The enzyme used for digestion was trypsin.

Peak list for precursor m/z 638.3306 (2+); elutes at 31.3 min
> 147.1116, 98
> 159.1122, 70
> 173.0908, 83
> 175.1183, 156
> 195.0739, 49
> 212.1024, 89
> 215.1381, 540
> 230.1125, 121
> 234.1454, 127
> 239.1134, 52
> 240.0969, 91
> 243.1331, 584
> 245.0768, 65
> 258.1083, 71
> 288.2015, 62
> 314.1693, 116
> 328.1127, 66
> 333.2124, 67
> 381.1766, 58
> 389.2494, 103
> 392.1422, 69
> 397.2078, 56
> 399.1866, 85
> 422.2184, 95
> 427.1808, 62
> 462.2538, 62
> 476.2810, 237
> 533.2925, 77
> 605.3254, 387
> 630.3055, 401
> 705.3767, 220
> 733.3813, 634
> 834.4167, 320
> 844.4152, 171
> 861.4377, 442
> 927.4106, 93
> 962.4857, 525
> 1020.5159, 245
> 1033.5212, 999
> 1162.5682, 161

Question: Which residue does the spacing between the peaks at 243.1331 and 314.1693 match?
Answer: Between the peaks lies a gap of 71.0362, matching alanine (A), for which the residue mass is 71.0371.

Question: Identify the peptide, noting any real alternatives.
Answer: LEATQQESTIR (0.99)

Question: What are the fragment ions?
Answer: 173.0908 is internal AT | 175.1183 is y1 | 212.1024 is internal TQ-18 | 215.1381 is a2 | 230.1125 is internal TQ | 243.1331 is b2 | 288.2015 is y2 | 314.1693 is b3 | 389.2494 is y3 | 397.2078 is b4-18 | 422.2184 is y7-18(2+) | 476.2810 is y4 | 605.3254 is y5 | 733.3813 is y6 | 844.4152 is y7-17 | 861.4377 is y7 | 962.4857 is y8 | 1033.5212 is y9 | 1162.5682 is y10
Probable second peptide in the scan: QESVEATAEVSK/2 at m/z 639.31, with 147.1116 is y1 | 234.1454 is y2 | 258.1083 is b2 | 333.2124 is y3 | 462.2538 is y4 | 533.2925 is y5 | 705.3767 is y7 | 834.4167 is y8 | 1020.5159 is y10